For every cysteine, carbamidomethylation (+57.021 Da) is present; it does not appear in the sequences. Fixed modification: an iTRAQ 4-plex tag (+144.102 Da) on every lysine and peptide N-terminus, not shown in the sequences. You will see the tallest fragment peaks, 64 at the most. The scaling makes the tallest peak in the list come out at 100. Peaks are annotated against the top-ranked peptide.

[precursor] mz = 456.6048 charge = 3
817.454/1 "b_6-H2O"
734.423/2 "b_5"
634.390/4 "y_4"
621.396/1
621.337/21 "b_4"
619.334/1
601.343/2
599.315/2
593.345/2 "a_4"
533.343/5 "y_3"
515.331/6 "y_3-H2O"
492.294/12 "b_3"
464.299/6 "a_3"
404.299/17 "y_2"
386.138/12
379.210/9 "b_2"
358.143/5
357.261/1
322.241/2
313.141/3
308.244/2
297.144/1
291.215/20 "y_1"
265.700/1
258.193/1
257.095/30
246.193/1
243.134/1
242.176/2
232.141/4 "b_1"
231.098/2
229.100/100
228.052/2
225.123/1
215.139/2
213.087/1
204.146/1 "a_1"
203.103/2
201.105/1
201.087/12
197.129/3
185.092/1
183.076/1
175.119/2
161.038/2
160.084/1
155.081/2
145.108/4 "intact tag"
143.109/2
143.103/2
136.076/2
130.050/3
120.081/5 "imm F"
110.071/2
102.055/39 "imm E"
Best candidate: SFLELTELK (confidence 99%)
Formula: C58[13C]6H106N12[15N]2O18; Theoretical neutral mass: 1366.7952 Da; Mass error: -1.9 ppm; Share of listed intensity explained: 42%; Backbone bonds with an ion: 8 of 8; Protein's organism: Mus musculus; Measured neutral mass: 1366.793 Da; Stretches of unproven order: none

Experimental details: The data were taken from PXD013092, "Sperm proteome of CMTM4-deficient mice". Sample organism: Mus musculus. Recorded for this sample: material: sperm; itraq mix: Cmtm4 knockout and wild type. The proteins underwent trypsin digestion. Measurements were performed with Q Exactive as the instrument.